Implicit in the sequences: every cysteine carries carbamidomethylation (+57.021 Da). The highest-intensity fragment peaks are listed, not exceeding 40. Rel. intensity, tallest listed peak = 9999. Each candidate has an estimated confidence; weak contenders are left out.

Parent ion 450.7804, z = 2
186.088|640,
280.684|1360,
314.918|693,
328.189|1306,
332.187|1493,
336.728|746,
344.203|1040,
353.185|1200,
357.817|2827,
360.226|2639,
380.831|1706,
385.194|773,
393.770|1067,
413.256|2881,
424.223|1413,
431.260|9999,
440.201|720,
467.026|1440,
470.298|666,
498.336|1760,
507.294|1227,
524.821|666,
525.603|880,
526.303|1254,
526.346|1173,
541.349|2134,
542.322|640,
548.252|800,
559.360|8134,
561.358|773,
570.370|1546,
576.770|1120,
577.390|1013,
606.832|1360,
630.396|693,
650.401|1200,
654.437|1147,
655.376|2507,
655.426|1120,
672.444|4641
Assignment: DLLKANVK, 0.99
Elemental formula: C40H73N11O12
Bond coverage: 5 of 7
Fragment annotation:
186.088|640 internal AN,
280.684|1360 unassigned,
314.918|693 unassigned,
328.189|1306 b6(2+),
332.187|1493 unassigned,
336.728|746 y6(2+),
344.203|1040 unassigned,
353.185|1200 unassigned,
357.817|2827 unassigned,
360.226|2639 y3,
380.831|1706 unassigned,
385.194|773 unassigned,
393.770|1067 unassigned,
413.256|2881 unassigned,
424.223|1413 unassigned,
431.260|9999 y4,
440.201|720 unassigned,
467.026|1440 unassigned,
470.298|666 b4,
498.336|1760 unassigned,
507.294|1227 unassigned,
524.821|666 unassigned,
525.603|880 unassigned,
526.303|1254 unassigned,
526.346|1173 unassigned,
541.349|2134 unassigned,
542.322|640 y5-NH3,
548.252|800 unassigned,
559.360|8134 y5,
561.358|773 unassigned,
570.370|1546 unassigned,
576.770|1120 unassigned,
577.390|1013 unassigned,
606.832|1360 unassigned,
630.396|693 unassigned,
650.401|1200 unassigned,
654.437|1147 unassigned,
655.376|2507 b6,
655.426|1120 y6-NH3,
672.444|4641 y6

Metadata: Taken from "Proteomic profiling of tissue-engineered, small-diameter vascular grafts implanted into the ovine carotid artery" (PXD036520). Species sampled: Ovis aries. Proteolysis: trypsin. Analysis was carried out on timsTOF Pro.